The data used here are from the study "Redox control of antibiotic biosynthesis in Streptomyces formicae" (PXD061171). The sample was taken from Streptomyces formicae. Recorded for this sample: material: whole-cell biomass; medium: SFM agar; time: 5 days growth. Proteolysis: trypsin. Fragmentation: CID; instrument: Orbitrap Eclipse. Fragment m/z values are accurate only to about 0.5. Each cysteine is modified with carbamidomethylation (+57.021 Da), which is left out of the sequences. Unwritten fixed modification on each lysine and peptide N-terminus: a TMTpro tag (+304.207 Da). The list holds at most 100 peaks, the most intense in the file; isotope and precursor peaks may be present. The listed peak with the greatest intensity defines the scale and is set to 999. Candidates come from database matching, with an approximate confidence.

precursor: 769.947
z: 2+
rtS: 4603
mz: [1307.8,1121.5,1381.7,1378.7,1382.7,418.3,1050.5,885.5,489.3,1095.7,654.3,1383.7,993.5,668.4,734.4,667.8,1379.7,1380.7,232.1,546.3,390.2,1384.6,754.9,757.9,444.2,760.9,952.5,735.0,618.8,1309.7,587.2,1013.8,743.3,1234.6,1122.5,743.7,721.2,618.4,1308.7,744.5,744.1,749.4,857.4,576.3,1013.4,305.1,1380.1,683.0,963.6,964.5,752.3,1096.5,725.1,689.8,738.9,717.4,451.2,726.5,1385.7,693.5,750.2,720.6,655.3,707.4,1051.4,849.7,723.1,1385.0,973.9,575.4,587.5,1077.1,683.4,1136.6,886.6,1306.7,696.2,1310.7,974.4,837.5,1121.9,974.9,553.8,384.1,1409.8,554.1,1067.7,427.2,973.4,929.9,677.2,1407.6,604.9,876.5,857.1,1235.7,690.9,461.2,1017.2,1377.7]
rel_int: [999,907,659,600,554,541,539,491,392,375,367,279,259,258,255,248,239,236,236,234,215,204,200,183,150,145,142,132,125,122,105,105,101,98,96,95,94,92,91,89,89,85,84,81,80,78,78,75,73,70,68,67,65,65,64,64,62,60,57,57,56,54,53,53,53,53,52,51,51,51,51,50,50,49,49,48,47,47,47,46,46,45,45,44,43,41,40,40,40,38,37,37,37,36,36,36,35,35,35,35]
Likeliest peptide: LAGPELPLPDGR - 99%
Mods: only the fixed ones | Calculated monoisotopic mass: 1537.8789 Da | Matched intensity: 44% | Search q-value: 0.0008 | Organism: Streptomyces formicae | Observed mass: 1537.879 Da | Order taken from the database: P4-E5, P7-L8, P9-D10, G11-R12
Marked peaks:
m/z 232.1: y2
m/z 384.1: y7(2+)
m/z 390.2: a1
m/z 418.3: b1
m/z 427.2: y4-NH3
m/z 444.2: y4
m/z 461.2: a2
m/z 489.3: b2
m/z 546.3: b3
m/z 654.3: y6
m/z 655.3: y6 M+1
m/z 749.4: y7-H2O
m/z 760.9: precursor-H2O(2+)
m/z 885.5: b6
m/z 886.6: b6 M+1
m/z 993.5: y9
m/z 1050.5: y10
m/z 1051.4: y10 M+1
m/z 1067.7: a8
m/z 1095.7: b8
m/z 1096.5: b8 M+1
m/z 1121.5: y11
m/z 1307.8: b10
m/z 1308.7: b10 M+1